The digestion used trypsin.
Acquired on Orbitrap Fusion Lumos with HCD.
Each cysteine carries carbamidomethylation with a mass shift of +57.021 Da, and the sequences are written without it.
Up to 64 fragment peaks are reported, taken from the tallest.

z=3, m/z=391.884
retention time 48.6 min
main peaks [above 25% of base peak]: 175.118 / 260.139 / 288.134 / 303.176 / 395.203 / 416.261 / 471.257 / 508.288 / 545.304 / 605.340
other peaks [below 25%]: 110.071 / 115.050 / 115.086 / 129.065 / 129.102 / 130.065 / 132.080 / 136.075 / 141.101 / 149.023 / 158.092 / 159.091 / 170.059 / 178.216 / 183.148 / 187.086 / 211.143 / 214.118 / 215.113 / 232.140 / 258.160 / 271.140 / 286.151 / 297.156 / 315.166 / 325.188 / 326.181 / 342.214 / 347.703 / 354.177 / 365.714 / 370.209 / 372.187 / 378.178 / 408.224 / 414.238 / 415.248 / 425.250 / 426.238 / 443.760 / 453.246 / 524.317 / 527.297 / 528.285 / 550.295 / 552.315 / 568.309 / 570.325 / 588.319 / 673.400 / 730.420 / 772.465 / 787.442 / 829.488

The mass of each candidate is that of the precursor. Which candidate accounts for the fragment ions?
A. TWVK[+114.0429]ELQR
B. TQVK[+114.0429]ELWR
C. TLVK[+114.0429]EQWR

A
b and y ion matches: 7 for A, 1 for B and 1 for C.

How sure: 0.99
Peak annotations: 175.118 is y1, 303.176 is y2, 416.261 is y3, 545.304 is y4, 787.442 is y5, 443.760 is y6^2, 288.134 is b2, 158.092 is y1-NH3, 286.151 is y2-NH3, 527.297 is y4-H2O, 260.139 is a2, 453.246 is int. VK[+114.0429]E-H2O, 471.257 is int. VK[+114.0429]E, 159.091 is immonium W